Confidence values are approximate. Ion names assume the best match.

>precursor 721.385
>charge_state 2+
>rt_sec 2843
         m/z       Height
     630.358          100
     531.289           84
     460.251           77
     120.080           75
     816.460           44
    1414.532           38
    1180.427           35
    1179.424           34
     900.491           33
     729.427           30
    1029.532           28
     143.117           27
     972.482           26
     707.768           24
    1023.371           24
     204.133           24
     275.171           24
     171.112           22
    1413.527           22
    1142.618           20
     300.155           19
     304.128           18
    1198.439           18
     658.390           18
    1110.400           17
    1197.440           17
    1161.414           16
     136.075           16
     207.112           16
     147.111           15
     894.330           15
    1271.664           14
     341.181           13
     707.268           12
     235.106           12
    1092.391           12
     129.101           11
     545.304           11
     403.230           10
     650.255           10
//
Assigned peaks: 147.111 is y1+, 545.304 is y5+, 658.390 is y6+, 900.491 is y8+, 1029.532 is y9+, 1142.618 is y10+, 1271.664 is y11+, 171.112 is b2+, 300.155 is b3+, 129.101 is y1-H2O+, 143.117 is a2+
Peptide call: AVELENQLQQAAK
Confidence: confident, 99%
Modifications: none | Formula: C61H104N18O22 | Calculated monoisotopic mass: 1440.7573 Da | Cleavages seen: 7 of 12 | From protein: Spindle assembly checkpoint component MAD1 (FGENESH: predicted gene_3.412, A0A0K3CC21) | Position in protein: 429-441 | Protein's organism: Rhodotorula toruloides | Stretches of unproven order: A1-V2, N6-Q7, Q9-A12

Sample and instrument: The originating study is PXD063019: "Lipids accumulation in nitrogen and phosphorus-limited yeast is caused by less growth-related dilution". Organisms in this study: Yarrowia lipolytica and Rhodotorula toruloides. Conditions of this sample: strain: IFO0880; material: cells; method: label-free data-dependent acquisition, Orbitrap Fusion Lumos. Digest: trypsin. The method of fragmentation was HCD.